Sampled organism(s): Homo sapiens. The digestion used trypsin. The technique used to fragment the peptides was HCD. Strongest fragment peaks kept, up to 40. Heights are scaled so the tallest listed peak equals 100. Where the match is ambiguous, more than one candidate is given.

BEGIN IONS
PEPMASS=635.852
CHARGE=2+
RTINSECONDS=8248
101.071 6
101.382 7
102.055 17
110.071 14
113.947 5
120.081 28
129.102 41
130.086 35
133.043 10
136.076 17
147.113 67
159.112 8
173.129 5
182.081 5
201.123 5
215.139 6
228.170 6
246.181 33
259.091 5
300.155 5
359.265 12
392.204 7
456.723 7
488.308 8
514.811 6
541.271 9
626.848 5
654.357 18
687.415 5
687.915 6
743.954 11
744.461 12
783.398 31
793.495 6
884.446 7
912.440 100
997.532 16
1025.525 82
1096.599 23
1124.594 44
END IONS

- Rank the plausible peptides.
  - (ac)-AERAALEELVK	0.99

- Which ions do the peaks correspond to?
  m/z 102.055: imm. E
m/z 129.102: y1-H2O
m/z 130.086: y1-NH3
m/z 147.113: y1
m/z 228.170: y2-H2O
m/z 246.181: y2
m/z 259.091: internal EE
m/z 359.265: y3
m/z 392.204: b7²⁺
m/z 456.723: b8²⁺
m/z 488.308: y4
m/z 514.811: y9²⁺
m/z 541.271: b5
m/z 626.848: precursor-H2O²⁺
m/z 654.357: b6
m/z 783.398: b7
m/z 884.446: a8
m/z 912.440: b8
m/z 997.532: a9
m/z 1025.525: b9
m/z 1096.599: a10
m/z 1124.594: b10

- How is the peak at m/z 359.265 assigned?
  The m/z 359.265 peak is y3, meaning the last 3 residues (LVK), charge 1+.